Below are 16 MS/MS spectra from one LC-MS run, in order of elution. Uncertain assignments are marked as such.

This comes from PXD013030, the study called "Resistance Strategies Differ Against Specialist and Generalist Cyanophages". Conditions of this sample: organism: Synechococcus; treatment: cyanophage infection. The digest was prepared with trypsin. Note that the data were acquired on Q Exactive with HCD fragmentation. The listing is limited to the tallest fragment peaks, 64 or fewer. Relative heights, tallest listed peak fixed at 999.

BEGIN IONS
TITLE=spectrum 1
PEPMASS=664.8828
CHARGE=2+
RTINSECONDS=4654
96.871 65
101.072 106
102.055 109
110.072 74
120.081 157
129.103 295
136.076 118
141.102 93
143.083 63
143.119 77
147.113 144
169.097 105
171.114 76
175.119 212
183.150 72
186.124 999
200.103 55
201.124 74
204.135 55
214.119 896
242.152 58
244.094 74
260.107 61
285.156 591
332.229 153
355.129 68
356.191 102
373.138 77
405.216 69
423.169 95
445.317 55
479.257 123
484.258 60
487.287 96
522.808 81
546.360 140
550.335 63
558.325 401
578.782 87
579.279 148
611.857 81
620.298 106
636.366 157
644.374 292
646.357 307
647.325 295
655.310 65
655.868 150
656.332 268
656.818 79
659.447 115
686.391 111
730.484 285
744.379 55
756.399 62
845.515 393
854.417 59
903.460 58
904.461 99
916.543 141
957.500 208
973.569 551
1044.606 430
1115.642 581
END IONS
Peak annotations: y1-H2O = 129.103, internal-AA = 143.083, internal-VA-CO = 143.119, y1 = 147.113, internal-VA = 171.114, a2 = 186.124, internal-AAG = 200.103, b2 = 214.119, internal-VAA = 242.152, b3 = 285.156, b4 = 356.191, y9 2+ = 487.287, y10 2+ = 522.808, y11 2+ = 558.325, y7 = 845.515, y8 = 916.543, y9 = 973.569, y10 = 1044.606, y11 = 1115.642
Proposed peptide: NVAAGANAITLK(cm)K
Certainty: 70%
Lower-ranked matches: another sequence or form [30%]
Neutral mass: 1327.751 Da

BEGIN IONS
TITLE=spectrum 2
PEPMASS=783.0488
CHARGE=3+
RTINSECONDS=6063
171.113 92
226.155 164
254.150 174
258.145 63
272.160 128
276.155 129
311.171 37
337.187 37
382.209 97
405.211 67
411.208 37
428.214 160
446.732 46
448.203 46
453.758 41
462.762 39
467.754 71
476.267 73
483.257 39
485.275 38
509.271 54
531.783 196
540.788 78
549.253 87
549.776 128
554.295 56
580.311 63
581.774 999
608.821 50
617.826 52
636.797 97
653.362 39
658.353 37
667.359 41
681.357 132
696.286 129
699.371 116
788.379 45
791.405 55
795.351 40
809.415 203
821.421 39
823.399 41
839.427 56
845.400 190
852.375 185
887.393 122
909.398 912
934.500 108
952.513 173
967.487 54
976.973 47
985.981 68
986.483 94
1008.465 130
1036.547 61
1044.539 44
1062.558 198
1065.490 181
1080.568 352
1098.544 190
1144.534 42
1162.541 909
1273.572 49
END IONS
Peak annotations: nothing assigned
Proposed peptide: not identified
Neutral mass: 2346.125 Da

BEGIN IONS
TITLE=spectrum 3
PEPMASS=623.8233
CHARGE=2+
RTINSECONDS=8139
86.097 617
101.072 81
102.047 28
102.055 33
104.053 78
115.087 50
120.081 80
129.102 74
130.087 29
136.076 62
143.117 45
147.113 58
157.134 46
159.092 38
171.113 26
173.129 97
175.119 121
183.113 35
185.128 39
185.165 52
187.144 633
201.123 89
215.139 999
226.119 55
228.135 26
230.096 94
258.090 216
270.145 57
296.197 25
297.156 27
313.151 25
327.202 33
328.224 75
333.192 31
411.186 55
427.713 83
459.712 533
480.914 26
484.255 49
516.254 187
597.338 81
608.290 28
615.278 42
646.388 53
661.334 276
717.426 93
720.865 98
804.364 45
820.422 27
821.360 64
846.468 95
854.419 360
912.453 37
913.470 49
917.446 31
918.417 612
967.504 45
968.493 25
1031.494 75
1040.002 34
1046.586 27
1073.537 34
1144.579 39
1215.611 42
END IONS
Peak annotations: Imm-L/I = 86.097, Imm-E = 102.055, Imm-M = 104.053, y1 = 175.119, a2 = 187.144, b2 = 215.139, internal-PC(cam)-CO = 230.096, internal-PC(cam) = 258.090, b3 = 328.224, y6 2+ = 411.186, y7-CH4SO 2+ = 427.713, y7 2+ = 459.712, y8-CH4SO 2+ = 484.255, y8 2+ = 516.254, y5-CH4SO = 597.338, y5 = 661.334, y6 = 821.360, y7-CH4SO = 854.419, y7 = 918.417, y8-CH4SO = 967.504, y8 = 1031.494, y9 = 1144.579
Proposed peptide: TLLPC(cam)PM(ox)LER selected as M+1
Certainty: 95%
Molecular formula: C53H92N14O16S2 | Calculated mass: 1244.6257 Da | Share of listed intensity explained: 73% | Neutral mass: 1245.632 Da (M+1 peak) | Residues the ladder does not order: P6-E9

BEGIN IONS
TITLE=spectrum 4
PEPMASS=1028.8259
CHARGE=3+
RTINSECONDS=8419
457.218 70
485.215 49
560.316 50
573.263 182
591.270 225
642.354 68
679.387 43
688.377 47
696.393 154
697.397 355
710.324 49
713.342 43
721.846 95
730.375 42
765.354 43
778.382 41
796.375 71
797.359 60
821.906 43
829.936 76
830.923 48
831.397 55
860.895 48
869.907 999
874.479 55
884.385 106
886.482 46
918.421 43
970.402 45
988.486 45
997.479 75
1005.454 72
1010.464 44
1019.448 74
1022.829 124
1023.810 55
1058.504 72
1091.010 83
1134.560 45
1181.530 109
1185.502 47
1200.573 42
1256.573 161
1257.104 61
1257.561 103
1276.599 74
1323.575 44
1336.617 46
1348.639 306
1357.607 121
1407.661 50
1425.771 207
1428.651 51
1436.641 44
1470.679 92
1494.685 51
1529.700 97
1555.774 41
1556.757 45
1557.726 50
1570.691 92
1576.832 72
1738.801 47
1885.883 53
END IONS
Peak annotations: y5 = 573.263, y10-H2O 2+ = 591.270, y6 = 710.324, b17-NH3 2+ = 713.342, b17 2+ = 721.846, y14 2+ = 765.354, b18 2+ = 778.382, y7 = 797.359, y15 2+ = 821.906, y8 = 884.385, y9 = 997.479, p-H2O 3+ = 1022.829, y10-H2O = 1181.530, b14 = 1200.573, y11 = 1256.573, y12 = 1357.607, y28 2+ = 1407.661, y13 = 1428.651, y14 = 1529.700, b18 = 1555.774
Proposed peptide: AAGAGGGTTAKDELGNAITATGW(ox)LSSHPEGDR
Certainty: 40%
Lower-ranked matches: another sequence or form [60%]
Neutral mass: 3083.456 Da

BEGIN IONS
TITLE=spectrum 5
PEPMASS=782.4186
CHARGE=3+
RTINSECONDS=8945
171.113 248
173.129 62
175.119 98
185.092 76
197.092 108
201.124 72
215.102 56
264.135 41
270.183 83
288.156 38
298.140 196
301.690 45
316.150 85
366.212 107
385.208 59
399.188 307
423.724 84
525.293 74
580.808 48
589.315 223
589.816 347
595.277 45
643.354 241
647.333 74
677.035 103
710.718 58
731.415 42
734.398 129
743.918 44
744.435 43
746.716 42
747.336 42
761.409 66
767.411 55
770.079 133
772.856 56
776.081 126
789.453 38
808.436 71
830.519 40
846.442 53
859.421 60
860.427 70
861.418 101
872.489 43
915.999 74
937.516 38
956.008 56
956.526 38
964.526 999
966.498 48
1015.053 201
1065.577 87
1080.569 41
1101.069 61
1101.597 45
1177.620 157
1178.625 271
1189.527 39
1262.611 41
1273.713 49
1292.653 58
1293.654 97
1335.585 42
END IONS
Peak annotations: y1 = 175.119, y5 2+ = 301.690, y6 2+ = 366.212, y7 2+ = 423.724, b12 2+ = 643.354, y18 3+ = 677.035, y19 3+ = 710.718, y6 = 731.415, y20 3+ = 734.398, y13 2+ = 743.918, y14 2+ = 808.436, y7 = 846.442, b8 = 859.421, y15 2+ = 872.489, y16 2+ = 915.999, y17-NH3 2+ = 956.008, y17 2+ = 964.526, y18 2+ = 1015.053, y19 2+ = 1065.577
Proposed peptide: (carb)-TATTPSKETILVVDDEASIRR
Certainty: 80%
Lower-ranked matches: another sequence or form [20%]
Neutral mass: 2344.234 Da

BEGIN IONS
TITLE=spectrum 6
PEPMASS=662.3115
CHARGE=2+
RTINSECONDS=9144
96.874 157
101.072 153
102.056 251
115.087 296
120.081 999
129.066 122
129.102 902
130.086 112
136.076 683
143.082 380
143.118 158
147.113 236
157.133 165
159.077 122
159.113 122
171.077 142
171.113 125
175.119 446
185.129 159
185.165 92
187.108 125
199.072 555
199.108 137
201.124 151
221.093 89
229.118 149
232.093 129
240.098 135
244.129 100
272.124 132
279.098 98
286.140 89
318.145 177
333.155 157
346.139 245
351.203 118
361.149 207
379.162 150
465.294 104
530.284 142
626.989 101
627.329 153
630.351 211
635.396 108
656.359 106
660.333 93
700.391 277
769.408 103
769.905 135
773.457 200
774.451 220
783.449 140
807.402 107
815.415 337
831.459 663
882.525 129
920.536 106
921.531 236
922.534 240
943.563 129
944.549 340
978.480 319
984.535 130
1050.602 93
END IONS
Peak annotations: Imm-F = 120.081, Imm-Y = 136.076, a2 = 171.077, y1 = 175.119, b2 = 199.072, internal-DGL = 286.140, a3 = 318.145, b3 = 346.139, y4 = 530.284, y6 = 700.391, y7 = 815.415, y8 = 978.480
Proposed peptide: (+26)-DGFYDGLAFHR
Certainty: 80%
Lower-ranked matches: another sequence or form [20%]
Neutral mass: 1322.608 Da

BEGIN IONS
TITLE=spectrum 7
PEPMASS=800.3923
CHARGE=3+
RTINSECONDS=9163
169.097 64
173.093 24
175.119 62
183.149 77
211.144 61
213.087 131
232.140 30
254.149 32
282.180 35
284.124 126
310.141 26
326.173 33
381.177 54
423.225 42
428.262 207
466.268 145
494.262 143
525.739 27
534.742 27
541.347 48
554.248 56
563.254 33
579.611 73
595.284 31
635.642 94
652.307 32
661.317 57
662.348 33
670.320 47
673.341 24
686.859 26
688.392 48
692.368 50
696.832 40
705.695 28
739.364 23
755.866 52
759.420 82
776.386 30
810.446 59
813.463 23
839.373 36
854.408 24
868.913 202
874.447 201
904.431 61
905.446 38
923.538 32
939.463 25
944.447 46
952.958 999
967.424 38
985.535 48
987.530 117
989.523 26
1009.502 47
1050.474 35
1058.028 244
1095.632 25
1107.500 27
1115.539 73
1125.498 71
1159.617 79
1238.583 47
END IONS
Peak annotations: b2 = 169.097, y1 = 175.119, internal-PL-CO = 183.149, internal-PL = 211.144, internal-PD = 213.087, internal-LPA = 282.180, b3 = 284.124, internal-PDP = 310.141, internal-DPL = 326.173, b4 = 381.177, internal-PDPL = 423.225, a5 = 466.268, b5 = 494.262, y4 = 595.284, b7 = 662.348, y12 2+ = 755.866, y20 3+ = 776.386, y14 2+ = 868.913, y15 2+ = 904.431, y16-NH3 2+ = 944.447, y16 2+ = 952.958, y17 2+ = 1009.502, y18 2+ = 1058.028, y19 2+ = 1115.539
Proposed peptide: APDPLPAPEGFC(cam)GQLRPYQER selected as M+1
Certainty: 90%
Molecular formula: C106H160N30O32S | Calculated mass: 2397.1536 Da | Share of listed intensity explained: 58% | Neutral mass: 2398.155 Da (M+1 peak) | Residues the ladder does not order: P8-E9, G10-P17, Y18-E20

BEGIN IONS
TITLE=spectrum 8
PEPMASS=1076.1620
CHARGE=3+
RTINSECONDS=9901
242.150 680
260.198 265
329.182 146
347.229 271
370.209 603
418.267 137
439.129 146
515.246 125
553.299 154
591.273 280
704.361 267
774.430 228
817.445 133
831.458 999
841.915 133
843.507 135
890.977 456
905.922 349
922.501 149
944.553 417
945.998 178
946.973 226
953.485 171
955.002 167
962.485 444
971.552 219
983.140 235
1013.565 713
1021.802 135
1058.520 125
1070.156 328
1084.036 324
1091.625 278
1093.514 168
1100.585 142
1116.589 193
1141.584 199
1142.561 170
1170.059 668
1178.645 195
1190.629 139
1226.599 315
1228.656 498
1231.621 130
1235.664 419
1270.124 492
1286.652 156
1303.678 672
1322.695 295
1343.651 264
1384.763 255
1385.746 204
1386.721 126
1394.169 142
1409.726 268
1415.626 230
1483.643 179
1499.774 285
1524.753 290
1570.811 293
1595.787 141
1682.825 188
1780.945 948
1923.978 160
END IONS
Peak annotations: y2 = 260.198, b3 = 439.129, y17 2+ = 905.922, p-NH3 3+ = 1070.156, y20 2+ = 1084.036, y11 = 1116.589, y22 2+ = 1170.059, y23 2+ = 1226.599, y12 = 1231.621, y24 2+ = 1270.124, y25 2+ = 1343.651, y26 2+ = 1394.169, b12 = 1415.626, b27 2+ = 1483.643
Proposed peptide: YDC(cam)TFSLGDSLRPGC(cam)QHDASDAAQLAELK selected as M+1
Certainty: 90%
Molecular formula: C135H209N39O49S2 | Calculated mass: 3224.4503 Da | Share of listed intensity explained: 22% | Neutral mass: 3225.464 Da (M+1 peak) | Residues the ladder does not order: Y1-C3, G8-D9, S10-R12, P13-H17, A19-E27, L28-K29

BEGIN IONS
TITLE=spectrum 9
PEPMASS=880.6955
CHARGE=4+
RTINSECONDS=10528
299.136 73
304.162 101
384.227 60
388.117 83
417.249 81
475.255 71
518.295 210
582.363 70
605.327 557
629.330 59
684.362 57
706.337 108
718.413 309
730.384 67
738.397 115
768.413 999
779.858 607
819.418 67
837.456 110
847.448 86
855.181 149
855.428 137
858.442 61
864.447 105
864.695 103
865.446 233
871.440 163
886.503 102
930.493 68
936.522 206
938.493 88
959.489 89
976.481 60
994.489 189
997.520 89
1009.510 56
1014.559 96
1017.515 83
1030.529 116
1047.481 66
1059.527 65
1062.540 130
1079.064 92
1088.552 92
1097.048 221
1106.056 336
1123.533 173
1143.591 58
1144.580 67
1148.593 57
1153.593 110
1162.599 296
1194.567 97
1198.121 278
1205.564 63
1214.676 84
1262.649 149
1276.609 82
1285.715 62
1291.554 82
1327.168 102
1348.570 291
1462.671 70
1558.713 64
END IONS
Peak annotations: y2 = 304.162, y3 = 417.249, y4 = 518.295, y5 = 605.327, y6 = 718.413, b8 = 837.456, b16 2+ = 847.448, y7 = 865.446, y8-CH4SO = 930.493, b9 = 936.522, y8-H2O = 976.481, y8 = 994.489, b20 2+ = 1062.540, b21-H2O 2+ = 1097.048, b21 2+ = 1106.056, y9 = 1123.533, b22-H2O 2+ = 1153.593, b22 2+ = 1162.599, y10 = 1194.567, b23 2+ = 1198.121, b24 2+ = 1262.649, b25 2+ = 1327.168
Proposed peptide: TVATVDHIVPTTSQSRPFADSLAEEM(ox)LSTLER selected as M+2
Certainty: 90%
Molecular formula: C150H245N41O54S | Calculated mass: 3516.7406 Da | Share of listed intensity explained: 44% | Neutral mass: 3518.753 Da (M+2 peak) | Residues the ladder does not order: T1-I8, P10-R16, P17-D20, E31-R32

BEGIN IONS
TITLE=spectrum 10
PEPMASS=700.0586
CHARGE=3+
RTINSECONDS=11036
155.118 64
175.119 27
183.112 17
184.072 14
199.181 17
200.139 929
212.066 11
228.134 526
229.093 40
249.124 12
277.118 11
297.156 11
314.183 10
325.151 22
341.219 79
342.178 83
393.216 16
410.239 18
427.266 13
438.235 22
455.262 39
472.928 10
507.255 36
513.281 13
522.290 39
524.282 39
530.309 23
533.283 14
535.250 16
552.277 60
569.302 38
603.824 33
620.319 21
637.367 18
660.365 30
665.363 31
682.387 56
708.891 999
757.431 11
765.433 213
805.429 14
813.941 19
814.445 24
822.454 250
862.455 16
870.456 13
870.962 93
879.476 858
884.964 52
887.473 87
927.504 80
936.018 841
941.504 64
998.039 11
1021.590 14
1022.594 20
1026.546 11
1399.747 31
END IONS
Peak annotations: y1 = 175.119, a2 = 200.139, b2 = 228.134, internal-NN = 229.093, b3 = 341.219, internal-INN = 342.178, a4 = 427.266, b4-NH3 = 438.235, b4 = 455.262, y9-H2O 2+ = 513.281, y9 2+ = 522.290, internal-PLYR = 530.309, y4 = 533.283, b5-NH3 = 552.277, b5 = 569.302, y10 2+ = 603.824, y5 = 620.319, y11 2+ = 660.365, b6-NH3 = 665.363, b6 = 682.387, y12 2+ = 708.891, y13 2+ = 765.433, y14-NH3 2+ = 813.941, y14-NH3 2+ iso1 = 814.445, y14 2+ = 822.454, y15-NH3 2+ = 870.962, y15 2+ = 879.476, y8 = 887.473, y16-NH3 2+ = 927.504, y16 2+ = 936.018, y9-NH3 = 1026.546, y12-NH3 = 1399.747
Proposed peptide: (cam)-GLINNLPLYRPGISPNFR
Certainty: 50%
Lower-ranked matches: another sequence or form [50%]
Neutral mass: 2097.154 Da

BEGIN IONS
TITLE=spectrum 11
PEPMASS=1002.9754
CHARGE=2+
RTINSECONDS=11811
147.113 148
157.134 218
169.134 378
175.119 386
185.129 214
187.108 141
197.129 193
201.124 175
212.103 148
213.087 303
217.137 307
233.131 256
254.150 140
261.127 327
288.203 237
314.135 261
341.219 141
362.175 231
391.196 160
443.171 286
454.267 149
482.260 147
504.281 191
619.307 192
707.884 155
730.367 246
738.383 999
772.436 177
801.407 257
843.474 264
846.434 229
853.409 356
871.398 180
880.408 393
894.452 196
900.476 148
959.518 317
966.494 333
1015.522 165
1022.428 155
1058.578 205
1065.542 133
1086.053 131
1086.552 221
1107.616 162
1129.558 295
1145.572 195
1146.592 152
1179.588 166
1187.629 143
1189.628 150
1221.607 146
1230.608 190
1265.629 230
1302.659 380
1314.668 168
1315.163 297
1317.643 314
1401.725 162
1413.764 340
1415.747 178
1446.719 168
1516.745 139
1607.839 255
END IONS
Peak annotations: y1 = 175.119, b3 = 212.103, y3 = 391.196, y4 = 504.281, y5 = 619.307, y7 = 846.434, y8 = 959.518, y9 = 1058.578, y10 = 1187.629, y11 = 1302.659, y12 = 1401.725, y13 = 1516.745
Proposed peptide: GGPYNDVDEVLNLDLSER
Certainty: 99%
Molecular formula: C85H133N23O33 | Calculated mass: 2003.9436 Da | Share of listed intensity explained: 18% | Neutral mass: 2003.936 Da | Residues the ladder does not order: G1-P3, Y4-N5, N12-L13, S16-E17

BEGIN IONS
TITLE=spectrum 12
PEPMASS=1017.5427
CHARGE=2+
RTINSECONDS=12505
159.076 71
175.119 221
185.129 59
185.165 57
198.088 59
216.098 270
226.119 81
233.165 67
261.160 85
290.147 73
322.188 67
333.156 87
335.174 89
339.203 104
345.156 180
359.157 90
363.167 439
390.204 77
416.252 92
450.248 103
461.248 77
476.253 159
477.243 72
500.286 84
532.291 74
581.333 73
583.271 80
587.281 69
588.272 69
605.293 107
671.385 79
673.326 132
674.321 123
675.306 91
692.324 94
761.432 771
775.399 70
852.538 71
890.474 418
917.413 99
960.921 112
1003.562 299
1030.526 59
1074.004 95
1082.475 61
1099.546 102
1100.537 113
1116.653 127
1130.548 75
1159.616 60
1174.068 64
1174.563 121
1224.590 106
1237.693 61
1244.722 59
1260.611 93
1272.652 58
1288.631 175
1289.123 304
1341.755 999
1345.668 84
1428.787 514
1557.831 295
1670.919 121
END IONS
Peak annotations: y1 = 175.119, b2-H2O = 198.088, b2 = 216.098, internal-PQ = 226.119, internal-FL-CO = 233.165, internal-FL = 261.160, y2 = 322.188, a3 = 335.174, internal-PQL = 339.203, b3-H2O = 345.156, b3 = 363.167, internal-FLE = 390.204, y3 = 450.248, b4 = 476.253, internal-PQLLE = 581.333, b5-H2O = 587.281, b5-NH3 = 588.272, b5 = 605.293, y11 2+ = 671.385, b6-H2O = 674.321, b6-NH3 = 675.306, b6 = 692.324, y6 = 761.432, y7 = 890.474, y8 = 1003.562, b9 = 1030.526, y9 = 1116.653, b11 = 1272.652, y11 = 1341.755, y12 = 1428.787, y13 = 1557.831, y14 = 1670.919
Proposed peptide: NTFLESPQLLEPTLQFR selected as M+1
Certainty: 99%
Molecular formula: C93H145N23O28 | Calculated mass: 2032.0629 Da | Share of listed intensity explained: 68% | Neutral mass: 2033.071 Da (M+1 peak) | Residues the ladder does not order: N1-T2, P7-Q8, P12-L14

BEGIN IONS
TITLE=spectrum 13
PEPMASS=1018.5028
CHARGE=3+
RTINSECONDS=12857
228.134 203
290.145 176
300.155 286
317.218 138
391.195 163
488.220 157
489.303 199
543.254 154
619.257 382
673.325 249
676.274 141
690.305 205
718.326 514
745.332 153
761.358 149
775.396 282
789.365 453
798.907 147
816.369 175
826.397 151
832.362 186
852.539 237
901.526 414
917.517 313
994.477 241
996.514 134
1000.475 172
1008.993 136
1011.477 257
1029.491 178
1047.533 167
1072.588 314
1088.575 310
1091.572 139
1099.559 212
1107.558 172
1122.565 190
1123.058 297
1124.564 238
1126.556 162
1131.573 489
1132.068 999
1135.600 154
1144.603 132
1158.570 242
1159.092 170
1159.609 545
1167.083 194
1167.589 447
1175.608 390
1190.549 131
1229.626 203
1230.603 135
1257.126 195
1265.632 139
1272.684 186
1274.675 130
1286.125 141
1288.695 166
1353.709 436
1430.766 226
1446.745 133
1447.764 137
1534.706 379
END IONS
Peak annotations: b3 = 300.155, y3 = 317.218, b5 = 488.220, y5 = 489.303, b6 = 619.257, b7 = 718.326, b8 = 789.365, y9 = 917.517, y11 = 1088.575, y23-CH4SO 2+ = 1099.559, y23-H2O 2+ = 1122.565, y23-NH3 2+ = 1123.058, y23 2+ = 1131.573, y23 2+ iso1 = 1132.068, y24 2+ = 1167.083, y24 2+ iso1 = 1167.589, y12 = 1175.608, y13 = 1288.695
Proposed peptide: ADIMGMVAPAGPMYQAGTLSGNPLAM(ox)TAGIK selected as M+3
Certainty: 60%
Lower-ranked matches: ADIMGMVAPAGPM(ox)YQAGTLSGNPLAMTAGIK selected as M+3 [30%]; another sequence or form [10%]
Neutral mass: 3052.487 Da (M+3 peak)

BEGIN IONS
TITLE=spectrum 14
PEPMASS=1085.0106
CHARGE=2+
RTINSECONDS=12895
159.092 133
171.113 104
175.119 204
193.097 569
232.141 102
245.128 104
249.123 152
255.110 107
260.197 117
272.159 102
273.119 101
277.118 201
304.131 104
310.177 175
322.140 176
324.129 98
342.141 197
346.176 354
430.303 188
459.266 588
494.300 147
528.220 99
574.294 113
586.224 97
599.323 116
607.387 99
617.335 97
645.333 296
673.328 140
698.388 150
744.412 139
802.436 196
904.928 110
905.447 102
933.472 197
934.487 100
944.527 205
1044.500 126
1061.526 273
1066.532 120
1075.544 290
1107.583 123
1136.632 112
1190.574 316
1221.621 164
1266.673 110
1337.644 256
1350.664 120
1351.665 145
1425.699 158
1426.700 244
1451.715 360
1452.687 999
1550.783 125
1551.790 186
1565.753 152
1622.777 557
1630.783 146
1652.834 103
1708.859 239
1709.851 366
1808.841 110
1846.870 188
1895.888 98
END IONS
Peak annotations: Imm-W = 159.092, a3 = 245.128, b3-H2O = 255.110, y2 = 260.197, b3 = 273.119, b4-H2O = 342.141, y4 = 430.303, b5-H2O = 528.220, b6-NH3 = 586.224, y7 = 802.436, y15 2+ = 904.928, y8 = 933.472, y9-NH3 = 1044.500, y9 = 1061.526, y10 = 1190.574, y11 = 1337.644, y13 = 1565.753, y14 = 1622.777, y15 = 1808.841, y16 = 1895.888
Proposed peptide: NGTSWGIDFEQMEQDGLLK selected as M+1
Certainty: 99%
Molecular formula: C94H142N24O33S | Calculated mass: 2166.9892 Da | Share of listed intensity explained: 28% | Neutral mass: 2168.007 Da (M+1 peak) | Residues the ladder does not order: N1-T3, I7-D8, E13-D15, G16-L17, L18-K19

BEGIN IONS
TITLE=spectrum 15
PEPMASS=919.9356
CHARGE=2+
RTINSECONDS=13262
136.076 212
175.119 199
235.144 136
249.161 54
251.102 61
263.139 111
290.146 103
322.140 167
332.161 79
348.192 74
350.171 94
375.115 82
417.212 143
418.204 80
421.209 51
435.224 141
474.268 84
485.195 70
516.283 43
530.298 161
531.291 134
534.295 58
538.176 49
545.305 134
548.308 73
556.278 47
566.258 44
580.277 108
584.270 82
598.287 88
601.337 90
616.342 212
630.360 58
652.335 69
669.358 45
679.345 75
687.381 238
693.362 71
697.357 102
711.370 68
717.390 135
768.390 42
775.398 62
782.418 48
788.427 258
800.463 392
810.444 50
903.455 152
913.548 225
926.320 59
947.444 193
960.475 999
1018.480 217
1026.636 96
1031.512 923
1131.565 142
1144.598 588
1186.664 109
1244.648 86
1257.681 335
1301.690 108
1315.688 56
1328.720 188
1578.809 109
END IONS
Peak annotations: Imm-Y = 136.076, y1 = 175.119, b4 = 375.115, y4 = 474.268, b5 = 538.176, y5 = 545.305, y6 = 616.342, y7 = 687.381, y8 = 800.463, y9 = 913.548, b8 = 926.320, y10 = 1026.636, y11 = 1186.664, y12 = 1301.690
Proposed peptide: DSGDYDC(cam)LILAAAGLER
Certainty: 99%
Molecular formula: C77H123N21O29S | Calculated mass: 1837.8516 Da | Share of listed intensity explained: 23% | Neutral mass: 1837.857 Da | Residues the ladder does not order: D1-D4, G14-E16

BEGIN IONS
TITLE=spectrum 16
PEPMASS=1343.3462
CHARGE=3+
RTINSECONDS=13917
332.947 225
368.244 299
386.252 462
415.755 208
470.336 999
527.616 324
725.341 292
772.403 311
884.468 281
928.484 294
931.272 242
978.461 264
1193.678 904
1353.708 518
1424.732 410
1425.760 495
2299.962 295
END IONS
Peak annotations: y4 = 470.336, y16 2+ = 884.468, y11 = 1193.678, y12 = 1353.708, y13 = 1424.732
Proposed peptide: VEIDEASAGDLVAVAGFDDVNIGETIAC(cam)PDEPTALPLIK selected as M+3
Certainty: 55%
Lower-ranked matches: another sequence or form [45%]
Neutral mass: 4027.017 Da (M+3 peak)